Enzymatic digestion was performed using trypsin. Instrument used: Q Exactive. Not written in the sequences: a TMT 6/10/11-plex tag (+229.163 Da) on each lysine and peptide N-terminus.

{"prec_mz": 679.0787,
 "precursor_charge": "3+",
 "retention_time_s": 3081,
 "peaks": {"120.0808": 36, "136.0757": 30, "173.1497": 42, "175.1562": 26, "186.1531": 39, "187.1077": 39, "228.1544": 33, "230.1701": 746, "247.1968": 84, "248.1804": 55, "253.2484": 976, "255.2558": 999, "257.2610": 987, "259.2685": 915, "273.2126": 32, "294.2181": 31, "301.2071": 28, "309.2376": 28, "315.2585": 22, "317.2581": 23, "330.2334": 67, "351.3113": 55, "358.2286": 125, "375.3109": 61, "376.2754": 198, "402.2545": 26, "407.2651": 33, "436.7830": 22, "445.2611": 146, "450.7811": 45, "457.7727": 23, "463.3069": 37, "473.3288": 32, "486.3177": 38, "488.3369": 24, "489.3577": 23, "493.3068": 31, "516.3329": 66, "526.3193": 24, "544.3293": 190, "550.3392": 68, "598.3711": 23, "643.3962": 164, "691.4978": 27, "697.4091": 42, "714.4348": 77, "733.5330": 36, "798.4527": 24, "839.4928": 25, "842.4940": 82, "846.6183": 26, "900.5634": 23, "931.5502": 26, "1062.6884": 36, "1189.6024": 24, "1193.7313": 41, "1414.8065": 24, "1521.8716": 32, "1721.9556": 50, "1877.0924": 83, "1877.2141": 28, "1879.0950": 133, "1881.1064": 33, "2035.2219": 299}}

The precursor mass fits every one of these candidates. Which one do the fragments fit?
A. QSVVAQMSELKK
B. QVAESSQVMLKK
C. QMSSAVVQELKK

A
Matched b and y ions per candidate: 13 for A, 6 for B and 7 for C.

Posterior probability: 99%
Explained peaks: 376.2754 [y1], 733.5330 [y2], 846.6183 [y3], 488.3369 [y4 2+], 1062.6884 [y5], 1193.7313 [y6], 358.2286 [b1], 445.2611 [b2], 544.3293 [b3], 643.3962 [b4], 714.4348 [b5], 842.4940 [b6], 1189.6024 [b9], 526.3193 [b3-H2O], 697.4091 [b5-NH3], 330.2334 [a1], 516.3329 [a3], 2035.2219 [prec], 230.1701 [cleaved tag]